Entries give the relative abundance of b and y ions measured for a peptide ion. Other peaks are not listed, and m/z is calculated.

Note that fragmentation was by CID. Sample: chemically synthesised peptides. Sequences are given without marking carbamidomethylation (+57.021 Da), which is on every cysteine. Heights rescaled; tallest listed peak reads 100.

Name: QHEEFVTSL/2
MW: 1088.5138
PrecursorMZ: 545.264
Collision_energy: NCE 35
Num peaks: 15
219.134 42 y2
320.182 52 y3
385.677 4 b6^2
395.167 1 b3
419.250 9 y4
436.201 11 b7^2
479.717 44 b8^2
481.235 1 y8^2
524.210 5 b4
566.318 5 y5
671.278 13 b5
770.347 100 b6
824.404 2 y7
871.394 60 b7
958.427 11 b8

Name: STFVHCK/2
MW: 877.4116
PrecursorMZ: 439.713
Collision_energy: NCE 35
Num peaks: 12
147.113 3 y1
189.087 21 b2
272.139 3 y4^2
307.143 43 y2
336.155 16 b3
345.673 87 y5^2
396.197 17 y6^2
444.202 36 y3
543.271 56 y4
572.283 21 b5
690.339 100 y5
732.313 7 b6

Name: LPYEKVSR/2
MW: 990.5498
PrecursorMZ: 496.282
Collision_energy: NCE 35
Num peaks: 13
211.144 3 b2
262.151 2 y2
361.219 5 y3
374.207 2 b3
391.214 25 y6^2
439.740 100 y7^2
489.314 9 y4
503.250 2 b4
618.357 10 y5
631.345 2 b5
730.413 1 b6
781.420 17 y6
878.473 3 y7

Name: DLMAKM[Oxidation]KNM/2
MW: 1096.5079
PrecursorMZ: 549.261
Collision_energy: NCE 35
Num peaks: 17
229.118 20 b2
264.101 7 y2
334.167 47 y5^2
360.159 13 b3
369.685 7 y6^2
417.714 20 b7^2
431.196 13 b4
435.206 67 y7^2
474.736 73 b8^2
491.748 93 y8^2
539.232 100 y4
667.327 33 y5
706.326 40 b6
738.364 40 y6
834.421 27 b7
869.404 33 y7
948.464 13 b8

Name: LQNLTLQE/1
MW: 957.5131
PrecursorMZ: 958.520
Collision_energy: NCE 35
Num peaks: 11
276.119 2 y2
356.193 10 b3
389.203 4 y3
469.277 15 b4
490.251 15 y4
570.325 40 b5
603.335 11 y5
683.409 100 b6
717.378 23 y6
811.467 87 b7
845.436 2 y7